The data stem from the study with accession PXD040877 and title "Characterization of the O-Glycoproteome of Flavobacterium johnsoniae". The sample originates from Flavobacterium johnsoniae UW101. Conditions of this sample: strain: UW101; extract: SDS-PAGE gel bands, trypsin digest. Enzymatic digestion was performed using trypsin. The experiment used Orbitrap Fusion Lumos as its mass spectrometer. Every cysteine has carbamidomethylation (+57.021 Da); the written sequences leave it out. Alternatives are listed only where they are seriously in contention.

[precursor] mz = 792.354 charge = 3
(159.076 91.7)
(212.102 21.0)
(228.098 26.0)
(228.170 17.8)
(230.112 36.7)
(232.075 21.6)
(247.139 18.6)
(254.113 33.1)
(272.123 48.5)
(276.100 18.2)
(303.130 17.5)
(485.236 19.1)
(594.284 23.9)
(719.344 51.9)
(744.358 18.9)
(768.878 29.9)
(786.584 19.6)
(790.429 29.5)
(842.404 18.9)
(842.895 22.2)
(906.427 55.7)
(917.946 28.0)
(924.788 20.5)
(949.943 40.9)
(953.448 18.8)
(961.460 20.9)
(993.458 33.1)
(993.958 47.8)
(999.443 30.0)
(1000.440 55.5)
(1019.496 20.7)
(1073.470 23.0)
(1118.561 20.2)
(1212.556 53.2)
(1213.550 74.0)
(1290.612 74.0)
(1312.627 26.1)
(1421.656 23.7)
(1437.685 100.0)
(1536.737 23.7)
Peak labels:
790.43 y7
1019.50 y9 +ND
1118.56 y10 +V
1290.61 y12 +GD
1437.69 y13 +F
719.34 y13++
1536.74 y14 +V
768.88 y14++
842.40 y15++ +M(ox)
906.43 y17++ +GA
949.94 y18++ +S
993.46 y19++ +S
1073.47 y20++ +C
159.08 b2 +SA
230.11 b3 +A
917.95 y18-CH4SO++
961.46 y19-CH4SO++
212.10 b3-H2O
232.08 int(AC)
272.12 int(GDV)
276.10 int(GAM(ox))
303.13 int(SSGA)
993.96 y19++ 13C
Best candidate: SAACSSGAM(ox)VFGDVNDKESEVAK
Chance of being right: 0.99
Close rivals: -
Mods: oxidation on M9
Elemental formula: C96H155N27O39S2
Bonds covered: 12 of 22
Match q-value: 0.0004
Protein: 4Fe-4S ferredoxin, iron-sulfur binding domain protein (Fjoh_1635, A5FJF2)
Neutral mass: 2374.040 Da
Termini: one end was not made by the enzyme